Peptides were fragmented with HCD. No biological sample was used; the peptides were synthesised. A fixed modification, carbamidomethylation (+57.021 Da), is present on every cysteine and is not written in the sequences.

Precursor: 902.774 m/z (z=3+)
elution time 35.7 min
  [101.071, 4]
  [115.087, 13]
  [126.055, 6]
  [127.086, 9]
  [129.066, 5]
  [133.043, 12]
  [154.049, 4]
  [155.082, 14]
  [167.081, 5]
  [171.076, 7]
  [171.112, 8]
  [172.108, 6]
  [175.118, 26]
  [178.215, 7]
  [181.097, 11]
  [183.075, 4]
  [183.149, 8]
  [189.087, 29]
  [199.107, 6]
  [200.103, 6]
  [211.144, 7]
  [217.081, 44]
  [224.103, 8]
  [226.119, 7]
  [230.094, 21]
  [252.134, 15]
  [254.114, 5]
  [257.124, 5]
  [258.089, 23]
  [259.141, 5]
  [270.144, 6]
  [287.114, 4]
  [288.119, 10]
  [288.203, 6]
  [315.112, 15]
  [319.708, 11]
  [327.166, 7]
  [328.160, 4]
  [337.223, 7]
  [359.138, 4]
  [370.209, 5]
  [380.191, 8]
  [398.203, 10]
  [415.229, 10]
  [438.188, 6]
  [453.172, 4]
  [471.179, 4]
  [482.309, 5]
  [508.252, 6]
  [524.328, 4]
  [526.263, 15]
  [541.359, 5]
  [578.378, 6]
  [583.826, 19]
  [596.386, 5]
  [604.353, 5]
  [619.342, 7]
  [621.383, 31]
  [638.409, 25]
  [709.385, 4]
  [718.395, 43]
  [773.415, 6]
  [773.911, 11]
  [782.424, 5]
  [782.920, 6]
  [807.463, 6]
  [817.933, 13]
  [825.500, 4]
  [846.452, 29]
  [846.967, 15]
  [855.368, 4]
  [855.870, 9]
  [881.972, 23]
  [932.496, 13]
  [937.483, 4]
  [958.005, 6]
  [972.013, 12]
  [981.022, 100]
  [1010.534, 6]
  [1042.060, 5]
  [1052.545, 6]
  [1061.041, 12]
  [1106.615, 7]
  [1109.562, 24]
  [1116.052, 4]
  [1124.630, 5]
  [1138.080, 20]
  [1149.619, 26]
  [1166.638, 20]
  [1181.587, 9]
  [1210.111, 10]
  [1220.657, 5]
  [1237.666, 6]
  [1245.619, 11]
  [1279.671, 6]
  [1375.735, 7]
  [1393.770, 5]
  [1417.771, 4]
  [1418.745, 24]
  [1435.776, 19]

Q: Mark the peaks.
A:
- y(1), 175.12
- y(2), 288.20
- y(4), 541.36
- y(5), 638.41
- y(5)++, 319.71
- y(10), 1166.64
- y(10)++, 583.83
- y(11), 1237.67
- y(11)++, 619.34
- y(13), 1435.78
- y(13)++, 718.40
- y(14)++, 782.42
- y(15)++, 817.93
- y(16)++, 846.45
- y(17)++, 881.97
- y(18)++, 932.50
- y(19)++, 981.02
- y(20)++, 1061.04
- y(21)++, 1109.56
- y(22)++, 1138.08
- y(23)++, 1181.59
- y(24)++, 1210.11
- y(25)++, 1245.62
- b(2), 217.08
- b(3), 288.12
- y(4)-NH3, 524.33
- y(5)-NH3, 621.38
- y(6)-NH3, 807.46
- y(10)-NH3, 1149.62
- y(11)-NH3, 1220.66
- y(13)-H2O, 1417.77
- y(13)-NH3, 1418.75
- y(13)-H2O++, 709.39
- y(14)-H2O++, 773.42
- y(14)-NH3++, 773.91
- y(19)-H2O++, 972.01
- b(6)-H2O, 471.18
- a(2), 189.09
- internal-GP-CO, 127.09
- internal-AG, 129.07
- internal-GP, 155.08
- internal-PT-CO, 171.11
- internal-AQ-CO, 172.11
- internal-PT-H2O, 181.10
- internal-PT, 199.11
- internal-AQ, 200.10
- internal-QP, 226.12
- internal-PC-CO, 230.09
- internal-PTA-H2O, 252.13
- internal-GAQ, 257.12
- internal-PC, 258.09
- internal-PTA, 270.14
- internal-GPC, 315.11
- internal-QPT, 327.17
- internal-AGAQ, 328.16
- internal-CPT, 359.14
- internal-AQPT, 398.20
- internal-PTAGAQ, 526.26
- imm. Q, 101.07
- imm. C(cam), 133.04
- y(14)++ M+1, 782.92

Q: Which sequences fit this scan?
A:
1. SEAGSGPCPTAGAQPTAPSSAWPPRLR | firm

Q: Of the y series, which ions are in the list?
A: y1, y2, y4, y5, y10, y11, y13, y14, y15, y16, y17, y18, y19, y20, y21, y22, y23, y24 and y25.

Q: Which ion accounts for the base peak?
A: The peak at m/z 981.022 is the ion y(19)++, which here means the last 19 residues (PTAGAQPTAPSSAWPPRLR), charge 2+.